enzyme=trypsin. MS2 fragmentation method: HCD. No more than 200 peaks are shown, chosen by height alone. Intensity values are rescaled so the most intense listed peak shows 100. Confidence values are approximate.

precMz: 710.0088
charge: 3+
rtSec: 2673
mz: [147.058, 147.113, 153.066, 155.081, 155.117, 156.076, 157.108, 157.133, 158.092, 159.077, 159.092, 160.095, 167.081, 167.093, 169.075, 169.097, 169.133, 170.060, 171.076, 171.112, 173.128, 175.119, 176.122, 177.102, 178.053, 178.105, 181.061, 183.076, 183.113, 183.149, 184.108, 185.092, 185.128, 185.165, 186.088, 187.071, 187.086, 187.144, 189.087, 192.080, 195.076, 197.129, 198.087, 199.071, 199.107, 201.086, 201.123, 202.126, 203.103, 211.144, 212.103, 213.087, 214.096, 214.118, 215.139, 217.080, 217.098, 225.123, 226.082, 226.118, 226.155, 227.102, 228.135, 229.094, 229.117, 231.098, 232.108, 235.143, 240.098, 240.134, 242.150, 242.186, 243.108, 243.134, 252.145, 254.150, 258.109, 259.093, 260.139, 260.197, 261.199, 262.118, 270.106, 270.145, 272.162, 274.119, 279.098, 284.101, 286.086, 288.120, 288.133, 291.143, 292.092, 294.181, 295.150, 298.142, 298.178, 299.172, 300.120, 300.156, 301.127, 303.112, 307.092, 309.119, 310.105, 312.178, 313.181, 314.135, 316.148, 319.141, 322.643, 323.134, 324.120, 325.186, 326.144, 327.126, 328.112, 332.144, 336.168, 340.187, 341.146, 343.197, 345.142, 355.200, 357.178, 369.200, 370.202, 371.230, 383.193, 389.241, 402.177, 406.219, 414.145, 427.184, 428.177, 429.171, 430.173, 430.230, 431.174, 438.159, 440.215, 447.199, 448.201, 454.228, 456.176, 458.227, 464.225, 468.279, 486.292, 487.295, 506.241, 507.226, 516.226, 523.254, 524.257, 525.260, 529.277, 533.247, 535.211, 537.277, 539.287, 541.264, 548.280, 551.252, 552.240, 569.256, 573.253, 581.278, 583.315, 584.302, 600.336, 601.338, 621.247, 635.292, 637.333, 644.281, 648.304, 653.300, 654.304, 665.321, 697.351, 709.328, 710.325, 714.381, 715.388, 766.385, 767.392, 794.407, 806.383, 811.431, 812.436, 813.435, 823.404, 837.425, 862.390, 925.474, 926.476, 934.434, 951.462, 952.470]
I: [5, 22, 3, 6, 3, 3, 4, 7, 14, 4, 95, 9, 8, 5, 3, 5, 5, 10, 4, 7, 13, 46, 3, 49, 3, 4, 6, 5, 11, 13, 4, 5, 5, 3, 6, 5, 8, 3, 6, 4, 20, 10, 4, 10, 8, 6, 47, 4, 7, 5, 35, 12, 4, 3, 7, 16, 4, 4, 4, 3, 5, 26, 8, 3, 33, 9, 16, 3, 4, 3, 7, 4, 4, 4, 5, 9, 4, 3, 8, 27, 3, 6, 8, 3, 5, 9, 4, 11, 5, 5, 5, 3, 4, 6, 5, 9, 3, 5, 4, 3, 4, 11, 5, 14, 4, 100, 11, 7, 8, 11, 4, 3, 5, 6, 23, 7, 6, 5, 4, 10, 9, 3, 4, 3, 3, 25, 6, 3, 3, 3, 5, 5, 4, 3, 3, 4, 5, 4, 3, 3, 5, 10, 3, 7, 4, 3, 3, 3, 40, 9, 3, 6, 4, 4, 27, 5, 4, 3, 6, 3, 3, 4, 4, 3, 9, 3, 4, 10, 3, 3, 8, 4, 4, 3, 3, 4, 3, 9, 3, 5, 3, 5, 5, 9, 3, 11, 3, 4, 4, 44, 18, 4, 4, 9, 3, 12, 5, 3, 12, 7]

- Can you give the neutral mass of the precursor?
  2127.005 Da [(m/z − 1.00728) × 3].

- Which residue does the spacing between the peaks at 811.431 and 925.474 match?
  Measured gap 114.043 versus residue mass 114.043: a match to asparagine (N).

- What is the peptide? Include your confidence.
  1) VESEAGLTETWNPNNPELK (confident, 99%)

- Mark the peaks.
  147.113: y1, 159.092: imm. W, 160.095: imm. W isotope, 201.123: a2, 202.126: a2 isotope, 229.117: b2, 240.098: internal EAG-H2O, 242.150: internal AGL, 242.186: y2-H2O, 254.150: internal GLT-H2O, 258.109: internal EAG, 260.197: y2, 261.199: y2 isotope, 270.106: internal SEA-H2O, 272.162: internal GLT, 288.120: internal SEA, 298.142: b3-H2O, 314.135: internal TET-H2O, 316.148: b3, 323.134: internal NPE-H2O, 326.144: internal NPN, 332.144: internal TET, 340.187: internal PEL, 341.146: internal NPE, 343.197: internal AGLT, 345.142: internal SEAG, 371.230: y3-H2O, 389.241: y3, 402.177: internal TWN, 406.219: y7++, 427.184: b4-H2O, 454.228: internal NPEL, 468.279: y4-H2O, 486.292: y4, 487.295: y4 isotope, 516.226: b5, 552.240: internal PNNPE, 573.253: b6, 600.336: y5, 601.338: y5 isotope, 665.321: internal PNNPEL, 697.351: y6-NH3, 714.381: y6, 715.388: y6 isotope, 794.407: y7-NH3, 811.431: y7, 812.436: y7 isotope, 813.435: y7 2nd isotope, 925.474: y8, 926.476: y8 isotope

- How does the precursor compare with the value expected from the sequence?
  Calc. m/z 710.0113, error -3.5 ppm.

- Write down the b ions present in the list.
  b2, b3, b5 and b6.

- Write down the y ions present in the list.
  y1, y2, y3, y4, y5, y6, y7 and y8.